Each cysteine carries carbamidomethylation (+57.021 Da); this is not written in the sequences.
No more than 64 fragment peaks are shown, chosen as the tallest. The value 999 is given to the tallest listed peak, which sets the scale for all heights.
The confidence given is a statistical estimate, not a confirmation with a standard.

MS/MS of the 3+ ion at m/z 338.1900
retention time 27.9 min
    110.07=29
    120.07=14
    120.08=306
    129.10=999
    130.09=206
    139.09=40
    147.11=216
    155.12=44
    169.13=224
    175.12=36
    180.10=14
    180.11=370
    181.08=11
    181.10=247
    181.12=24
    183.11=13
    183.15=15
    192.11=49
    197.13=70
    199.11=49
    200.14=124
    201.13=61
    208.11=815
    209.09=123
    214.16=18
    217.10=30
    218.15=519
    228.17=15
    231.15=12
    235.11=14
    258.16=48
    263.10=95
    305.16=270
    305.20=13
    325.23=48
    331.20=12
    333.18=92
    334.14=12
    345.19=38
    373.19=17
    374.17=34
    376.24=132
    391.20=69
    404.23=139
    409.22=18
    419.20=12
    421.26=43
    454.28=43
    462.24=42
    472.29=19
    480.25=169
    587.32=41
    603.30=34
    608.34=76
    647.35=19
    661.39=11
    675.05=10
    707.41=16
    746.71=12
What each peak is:
* 147.11 = y1
* 218.15 = y2
* 333.18 = y3
* 480.25 = y4
* 608.34 = y5
* 707.41 = y6
* 209.09 = b2
* 129.10 = y1-H2O
* 130.09 = y1-NH3
* 200.14 = y2-H2O
* 201.13 = y2-NH3
* 462.24 = y4-H2O
* 181.10 = a2
* 325.23 = internal-PVK
* 334.14 = internal-FDA
* 391.20 = internal-KFD
* 472.29 = internal-PVKF
* 587.32 = internal-PVKFD
* 120.08 = imm(F)
Candidate sequences:
  [-17.0265]-QPPVKFDAK (almost certain, 99%)
Modifications: cyclisation to pyroglutamate on the N-terminus
Elemental formula: C48H73N11O13
Intensity explained: 54%
Backbone bonds with an ion: 7 of 8
Source protein: Serine/threonine-protein kinase ULK4 (ULK4, Q96C45)
Protein's organism: Homo sapiens
Observed mass: 1011.548 Da

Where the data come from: The sample derives from Homo sapiens. Protease for the digest: trypsin. Fragmentation by HCD.